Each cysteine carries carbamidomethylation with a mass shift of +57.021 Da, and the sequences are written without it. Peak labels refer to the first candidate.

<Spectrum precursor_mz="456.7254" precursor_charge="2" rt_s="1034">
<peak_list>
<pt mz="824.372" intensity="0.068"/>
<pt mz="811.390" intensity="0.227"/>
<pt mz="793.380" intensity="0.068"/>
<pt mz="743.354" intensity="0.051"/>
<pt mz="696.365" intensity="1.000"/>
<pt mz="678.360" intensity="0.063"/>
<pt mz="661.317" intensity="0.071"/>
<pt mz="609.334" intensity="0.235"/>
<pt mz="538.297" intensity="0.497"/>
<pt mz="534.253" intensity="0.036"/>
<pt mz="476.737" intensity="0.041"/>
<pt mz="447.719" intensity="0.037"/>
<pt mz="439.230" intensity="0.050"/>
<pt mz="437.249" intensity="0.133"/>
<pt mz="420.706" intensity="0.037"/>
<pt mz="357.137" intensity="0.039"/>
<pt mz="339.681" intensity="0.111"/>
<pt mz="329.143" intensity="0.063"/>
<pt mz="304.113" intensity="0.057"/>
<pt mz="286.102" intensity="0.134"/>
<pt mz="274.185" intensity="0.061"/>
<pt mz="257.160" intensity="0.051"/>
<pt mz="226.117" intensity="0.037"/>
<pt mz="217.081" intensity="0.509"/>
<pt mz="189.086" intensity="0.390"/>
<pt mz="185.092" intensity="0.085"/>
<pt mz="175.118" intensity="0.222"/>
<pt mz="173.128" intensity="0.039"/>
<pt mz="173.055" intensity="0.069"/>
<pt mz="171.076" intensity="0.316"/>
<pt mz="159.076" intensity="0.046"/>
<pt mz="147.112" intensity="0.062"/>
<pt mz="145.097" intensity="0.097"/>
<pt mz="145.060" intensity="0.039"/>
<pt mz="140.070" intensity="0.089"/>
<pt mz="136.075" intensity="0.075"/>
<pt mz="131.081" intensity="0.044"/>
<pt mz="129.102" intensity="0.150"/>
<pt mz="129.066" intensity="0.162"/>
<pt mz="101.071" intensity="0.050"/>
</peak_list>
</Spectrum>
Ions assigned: y1 +R (175.12); y2 +V (274.19); y3 +Y (437.25); y4 +T (538.30); y5 +A (609.33); y6 +S (696.37); y7 +D (811.39); b2 +TD (217.08); b3 +S (304.11); y2-NH3 (257.16); y6-H2O (678.36); y6-H2O++ (339.68); y7-H2O (793.38); b3-H2O (286.10); b4-H2O (357.14); a2 (189.09); p-H2O++ (447.72); internal-SA-CO (131.08); internal-SA (159.08); imm Y (136.08)
Likeliest peptide: TDSATYVR
Certainty: secure, 99%
Other contenders: n/a
Mods: none | Chemical formula: C38H61N11O15 | Theoretical neutral mass: 911.4349 Da | Precursor error: +1.5 ppm | Explained intensity: 71% | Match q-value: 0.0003 | Protein's organism: Marchantia polymorpha

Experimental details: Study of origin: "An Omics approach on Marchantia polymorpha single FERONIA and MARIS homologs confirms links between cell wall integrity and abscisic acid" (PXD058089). Sample from Marchantia polymorpha. Experimental condition: run type: fraction series; material: thallus with rhizoids; pooled conditions: Tak-1, Tak-2, Mpfer-1, Mpmri-1; extract: strong cation exchange fractionation; fraction: SCX fraction 5. The sample was digested using trypsin. The spectra come from Q Exactive Plus, and fragmentation was by HCD.